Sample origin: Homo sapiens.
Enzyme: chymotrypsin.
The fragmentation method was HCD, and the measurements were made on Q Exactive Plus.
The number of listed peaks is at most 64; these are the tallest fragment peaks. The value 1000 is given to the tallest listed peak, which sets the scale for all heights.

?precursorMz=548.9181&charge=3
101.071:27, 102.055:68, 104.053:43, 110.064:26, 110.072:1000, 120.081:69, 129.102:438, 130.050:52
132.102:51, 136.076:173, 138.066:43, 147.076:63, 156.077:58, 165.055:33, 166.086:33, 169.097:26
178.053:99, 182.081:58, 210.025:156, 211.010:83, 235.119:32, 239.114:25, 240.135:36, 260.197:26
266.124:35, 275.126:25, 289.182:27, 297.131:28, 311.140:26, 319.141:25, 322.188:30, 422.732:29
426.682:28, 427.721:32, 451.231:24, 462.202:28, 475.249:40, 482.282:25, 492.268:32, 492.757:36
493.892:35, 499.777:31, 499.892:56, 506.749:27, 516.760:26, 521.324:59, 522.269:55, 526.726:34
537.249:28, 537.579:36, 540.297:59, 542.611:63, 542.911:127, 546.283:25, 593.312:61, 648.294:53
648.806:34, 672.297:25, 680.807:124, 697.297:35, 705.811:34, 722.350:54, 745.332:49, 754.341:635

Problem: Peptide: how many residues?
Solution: Residues: 15.

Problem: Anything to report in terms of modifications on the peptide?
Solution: Yes, modified as follows: deamidation on N5.

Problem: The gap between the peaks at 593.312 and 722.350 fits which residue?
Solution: The separation is 129.038, consistent with glutamate (E) at residue mass 129.043.

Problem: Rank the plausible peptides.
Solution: HPDRN(+0.98)SGSAEAAERF
Chance of being right: 98%
Lower-ranked matches: nothing close

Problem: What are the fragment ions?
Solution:
* 102.055 = imm. E
* 110.072 = imm. H
* 120.081 = imm. F
* 166.086 = y1
* 235.119 = b2
* 311.140 = b5++
* 322.188 = y2
* 426.682 = b8++
* 451.231 = y3
* 462.202 = b9++
* 522.269 = y4
* 526.726 = b10++
* 542.911 = precursor-H2O+++
* 593.312 = y5
* 648.294 = y12++
* 697.297 = y13-NH3++
* 705.811 = y13++
* 722.350 = y6
* 745.332 = y14-H2O++
* 754.341 = y14++

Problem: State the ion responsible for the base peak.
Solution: The peak at m/z 110.072 belongs to imm. H, i.e. the immonium ion of histidine.

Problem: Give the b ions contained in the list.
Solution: b2, b5, b8, b9 and b10.

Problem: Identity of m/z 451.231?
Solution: m/z 451.231 is identified as y3, representing the last 3 residues (ERF), charge 1+.

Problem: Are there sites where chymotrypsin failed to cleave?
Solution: No missed sites.